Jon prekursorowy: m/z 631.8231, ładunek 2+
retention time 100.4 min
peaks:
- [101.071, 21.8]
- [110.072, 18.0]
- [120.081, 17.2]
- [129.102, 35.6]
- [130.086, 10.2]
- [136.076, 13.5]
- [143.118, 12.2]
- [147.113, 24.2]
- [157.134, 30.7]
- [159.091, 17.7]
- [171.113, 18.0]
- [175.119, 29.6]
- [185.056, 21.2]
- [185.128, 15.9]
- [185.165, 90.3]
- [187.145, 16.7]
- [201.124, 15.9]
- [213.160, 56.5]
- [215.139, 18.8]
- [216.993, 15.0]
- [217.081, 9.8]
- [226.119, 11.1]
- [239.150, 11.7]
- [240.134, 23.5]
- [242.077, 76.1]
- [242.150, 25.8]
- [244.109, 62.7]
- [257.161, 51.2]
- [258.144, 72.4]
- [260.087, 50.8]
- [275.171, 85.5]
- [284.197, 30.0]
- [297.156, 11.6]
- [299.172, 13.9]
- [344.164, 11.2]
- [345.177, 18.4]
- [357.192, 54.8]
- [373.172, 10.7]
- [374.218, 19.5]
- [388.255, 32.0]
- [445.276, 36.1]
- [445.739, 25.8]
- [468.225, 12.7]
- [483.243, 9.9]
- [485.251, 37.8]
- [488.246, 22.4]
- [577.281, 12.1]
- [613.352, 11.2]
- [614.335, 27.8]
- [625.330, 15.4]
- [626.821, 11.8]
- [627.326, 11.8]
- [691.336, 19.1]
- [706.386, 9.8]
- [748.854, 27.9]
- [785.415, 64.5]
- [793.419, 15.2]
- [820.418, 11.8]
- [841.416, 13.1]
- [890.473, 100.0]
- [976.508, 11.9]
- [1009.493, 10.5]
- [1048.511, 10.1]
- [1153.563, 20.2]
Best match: DSGLPSQGLNFK
Assignment confidence: highly likely, 90%
Elemental formula: C55H87N15O19
Theoretical neutral mass: 1261.6303 Da
Mass error: +1.1 ppm
Intensity explained: 32%
Source protein: Disks large homolog 1 (DLG1, Q12959)
Stretches of unproven order: D1-G3, Q7-F11
Peaks accounted for: 101.071 = immonium Q | 120.081 = immonium F | 129.102 = y_1-H2O | 130.086 = y_1-NH3 | 147.113 = y_1 | 185.056 = b_2-H2O | 240.134 = int(SGL-H2O) | 242.077 = b_3-H2O | 258.144 = int(SGL) | 260.087 = b_3 | 299.172 = int(QGL) | 345.177 = a_4 | 373.172 = b_4 | 445.739 = y_8²⁺ | 706.386 = y_6 | 793.419 = y_7 | 890.473 = y_8
Likely co-fragmented peptide: VIAINEVGSSHPSLPSER/3 at m/z 631.34, with 175.119 = y_1 | 213.160 = b_2 | 284.197 = b_3 | 488.246 = y_4 | 785.415 = y_7 | 1153.563 = y_11

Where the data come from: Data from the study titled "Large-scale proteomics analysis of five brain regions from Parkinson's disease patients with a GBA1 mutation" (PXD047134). The sample analysed here came from Homo sapiens. Experimental condition: material: brain tissue; clinical group: control. Enzyme used for proteolysis: trypsin. Instrument and fragmentation method: Q Exactive HF, HCD.